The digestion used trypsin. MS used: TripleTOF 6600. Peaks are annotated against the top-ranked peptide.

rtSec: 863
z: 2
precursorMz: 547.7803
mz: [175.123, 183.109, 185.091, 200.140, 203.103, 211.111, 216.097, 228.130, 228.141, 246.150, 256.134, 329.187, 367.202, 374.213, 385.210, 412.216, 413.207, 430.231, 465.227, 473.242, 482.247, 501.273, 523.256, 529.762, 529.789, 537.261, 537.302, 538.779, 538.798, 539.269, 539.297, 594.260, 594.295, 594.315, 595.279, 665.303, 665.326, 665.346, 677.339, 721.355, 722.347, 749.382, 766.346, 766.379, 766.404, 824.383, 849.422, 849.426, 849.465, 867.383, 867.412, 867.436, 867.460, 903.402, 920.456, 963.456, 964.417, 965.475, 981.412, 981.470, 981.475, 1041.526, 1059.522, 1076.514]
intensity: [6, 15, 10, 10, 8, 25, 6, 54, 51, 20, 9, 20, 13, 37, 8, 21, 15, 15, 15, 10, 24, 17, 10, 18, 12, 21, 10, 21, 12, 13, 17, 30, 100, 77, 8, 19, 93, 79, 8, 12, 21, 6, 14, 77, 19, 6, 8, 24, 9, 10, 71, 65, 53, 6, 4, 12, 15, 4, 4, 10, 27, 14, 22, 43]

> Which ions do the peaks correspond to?
- a2, 200.140
- b2-NH3, 211.111
- b3, 329.187
- y4, 374.213
- b4-H2O, 412.216
- b4-NH3, 413.207
- b4, 430.231
- b5, 501.273
- p-H2O²⁺, 538.779
- p-NH3²⁺, 539.269
- y6, 594.295
- y7, 665.346
- b7, 721.355
- y8, 766.379
- b9, 849.422
- y9, 867.436
- b10, 920.456
- y10-H2O, 963.456
- y10, 981.475

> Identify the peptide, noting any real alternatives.
LNTTAGYGAAR
Est. probability: 99%
Also possible: none close

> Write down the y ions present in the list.
y4, y6, y7, y8, y9 and y10.

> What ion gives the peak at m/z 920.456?
The ion at m/z 920.456 is b10, corresponding to the first 10 residues (LNTTAGYGAA), charge 1+.